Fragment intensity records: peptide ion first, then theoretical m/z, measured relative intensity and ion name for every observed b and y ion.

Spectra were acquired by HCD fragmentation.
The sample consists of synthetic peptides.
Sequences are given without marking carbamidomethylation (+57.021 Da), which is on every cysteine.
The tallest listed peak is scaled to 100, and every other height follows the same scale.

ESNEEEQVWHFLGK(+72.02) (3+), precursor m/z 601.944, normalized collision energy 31
110.071 7 y1²⁺
195.123 1 y3²⁺
217.082 5 b2
219.134 53 y1
276.155 100 y2
331.125 7 b3
389.239 5 y3
430.227 1 y6²⁺
460.167 7 b4
479.761 1 y7²⁺
536.308 8 y4
589.210 6 b5
634.763 1 b10²⁺
672.833 1 y10²⁺
673.367 13 y5
718.253 2 b6
764.839 1 b12²⁺
793.350 1 b13²⁺
846.311 2 b7
859.446 27 y6
945.380 1 b8
958.515 10 y7
1086.573 2 y8
1131.459 1 b9
1215.616 2 y9
1268.518 1 b10
1415.586 1 b11

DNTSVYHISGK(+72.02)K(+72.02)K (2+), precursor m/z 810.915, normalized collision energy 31
147.113 28 y1
230.077 53 b2
331.125 31 b3
347.229 51 y2
418.157 14 b4
471.274 25 y7²⁺
517.225 8 b5
547.345 10 y3
552.806 13 y8²⁺
602.340 11 y9²⁺
604.366 38 y4
645.856 22 y10²⁺
680.289 8 b6
691.398 98 y5
696.380 17 y11²⁺
753.402 16 y12²⁺
804.483 77 y6
817.348 30 b7
930.432 15 b8
941.541 84 y7
1017.464 2 b9
1074.485 2 b10
1104.605 100 y8
1203.673 21 y9
1274.601 19 b11
1290.705 20 y10
1391.753 3 y11
1474.717 15 b12

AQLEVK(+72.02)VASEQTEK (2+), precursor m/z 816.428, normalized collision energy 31
147.113 27 y1
200.103 100 b2
276.155 4 y2
313.187 31 b3
377.203 13 y3
442.230 23 b4
505.262 15 y4
541.298 9 b5
546.283 3 y9²⁺
595.817 4 y10²⁺
628.330 2 b11²⁺
634.304 9 y5
721.336 29 y6
741.414 7 b6
743.375 1 b13²⁺
780.909 1 y13²⁺
792.373 62 y7
840.483 2 b7
891.442 50 y8
911.520 1 b8
1091.558 57 y9
1190.626 26 y10
1319.669 24 y11
1432.753 15 y12